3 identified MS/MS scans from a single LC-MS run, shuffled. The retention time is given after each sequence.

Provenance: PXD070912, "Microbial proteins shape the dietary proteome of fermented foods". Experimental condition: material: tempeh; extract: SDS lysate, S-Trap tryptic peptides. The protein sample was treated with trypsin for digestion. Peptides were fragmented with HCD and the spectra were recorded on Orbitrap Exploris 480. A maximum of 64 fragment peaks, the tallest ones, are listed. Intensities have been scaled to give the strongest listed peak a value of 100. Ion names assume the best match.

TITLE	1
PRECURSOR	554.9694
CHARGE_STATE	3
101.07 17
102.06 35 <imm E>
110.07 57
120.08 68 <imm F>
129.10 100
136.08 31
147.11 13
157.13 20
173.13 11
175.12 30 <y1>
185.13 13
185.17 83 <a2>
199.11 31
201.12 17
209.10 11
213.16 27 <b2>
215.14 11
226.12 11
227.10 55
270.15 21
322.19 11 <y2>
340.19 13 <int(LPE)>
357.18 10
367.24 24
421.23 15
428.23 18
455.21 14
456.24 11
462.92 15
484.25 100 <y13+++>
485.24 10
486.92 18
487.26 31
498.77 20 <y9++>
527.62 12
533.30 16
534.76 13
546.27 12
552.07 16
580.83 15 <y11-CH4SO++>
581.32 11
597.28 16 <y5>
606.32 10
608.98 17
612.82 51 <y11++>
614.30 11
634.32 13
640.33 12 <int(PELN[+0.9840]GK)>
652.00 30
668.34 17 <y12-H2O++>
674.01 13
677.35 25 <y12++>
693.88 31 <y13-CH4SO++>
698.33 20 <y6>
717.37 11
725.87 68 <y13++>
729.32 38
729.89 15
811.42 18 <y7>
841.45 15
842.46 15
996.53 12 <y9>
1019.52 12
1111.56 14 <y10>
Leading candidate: VLPELN[+0.9840]GKLTGM[+15.9949]AFR
Reliability: near certain
Elution time: 71.4 minutes

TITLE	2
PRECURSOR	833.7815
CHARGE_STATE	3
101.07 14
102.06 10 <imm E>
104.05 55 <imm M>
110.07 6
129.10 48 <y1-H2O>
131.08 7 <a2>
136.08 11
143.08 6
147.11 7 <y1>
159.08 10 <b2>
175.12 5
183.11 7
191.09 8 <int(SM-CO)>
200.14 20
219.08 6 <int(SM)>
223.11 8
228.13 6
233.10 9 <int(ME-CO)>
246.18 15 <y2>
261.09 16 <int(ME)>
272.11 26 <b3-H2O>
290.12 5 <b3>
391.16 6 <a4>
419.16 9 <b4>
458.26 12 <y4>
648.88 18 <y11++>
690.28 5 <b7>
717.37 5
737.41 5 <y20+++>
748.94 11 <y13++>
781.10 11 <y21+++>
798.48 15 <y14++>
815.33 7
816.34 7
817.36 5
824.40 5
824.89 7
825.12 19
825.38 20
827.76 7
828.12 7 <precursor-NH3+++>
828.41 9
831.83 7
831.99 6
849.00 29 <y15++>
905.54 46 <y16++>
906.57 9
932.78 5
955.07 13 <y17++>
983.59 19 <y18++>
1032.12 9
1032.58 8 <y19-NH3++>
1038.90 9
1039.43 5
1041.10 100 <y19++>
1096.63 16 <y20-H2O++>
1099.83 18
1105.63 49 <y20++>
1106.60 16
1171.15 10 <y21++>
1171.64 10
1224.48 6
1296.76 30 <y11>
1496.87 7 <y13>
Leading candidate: ASMEN[+0.9840]GVLTVTVPKEEVKKPDVK
Reliability: near certain
Elution time: 56.5 minutes

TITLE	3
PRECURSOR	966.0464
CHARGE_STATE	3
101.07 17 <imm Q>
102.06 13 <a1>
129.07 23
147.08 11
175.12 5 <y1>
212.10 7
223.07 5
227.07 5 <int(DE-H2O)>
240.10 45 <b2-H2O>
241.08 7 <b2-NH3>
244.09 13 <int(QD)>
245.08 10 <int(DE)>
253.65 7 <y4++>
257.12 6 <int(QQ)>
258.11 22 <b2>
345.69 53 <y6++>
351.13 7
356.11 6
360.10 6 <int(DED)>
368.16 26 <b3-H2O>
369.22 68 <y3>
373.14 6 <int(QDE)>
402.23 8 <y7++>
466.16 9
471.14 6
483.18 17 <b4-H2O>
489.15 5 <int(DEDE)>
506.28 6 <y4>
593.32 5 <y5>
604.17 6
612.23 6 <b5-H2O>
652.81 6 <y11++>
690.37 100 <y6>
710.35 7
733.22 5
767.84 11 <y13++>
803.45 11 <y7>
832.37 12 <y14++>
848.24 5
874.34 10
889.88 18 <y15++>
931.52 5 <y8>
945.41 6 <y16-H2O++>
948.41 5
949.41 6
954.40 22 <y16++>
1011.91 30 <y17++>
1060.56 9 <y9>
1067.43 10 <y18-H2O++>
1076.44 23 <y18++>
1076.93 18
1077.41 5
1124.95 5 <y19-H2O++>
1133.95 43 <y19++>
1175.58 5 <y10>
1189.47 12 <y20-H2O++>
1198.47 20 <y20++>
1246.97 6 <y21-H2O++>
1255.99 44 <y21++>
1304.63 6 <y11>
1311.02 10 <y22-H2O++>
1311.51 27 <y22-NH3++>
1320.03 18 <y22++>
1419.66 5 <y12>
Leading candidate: EQQDEDEDEDEDDEDEQIPSHPPR
Reliability: near certain
Elution time: 47.8 minutes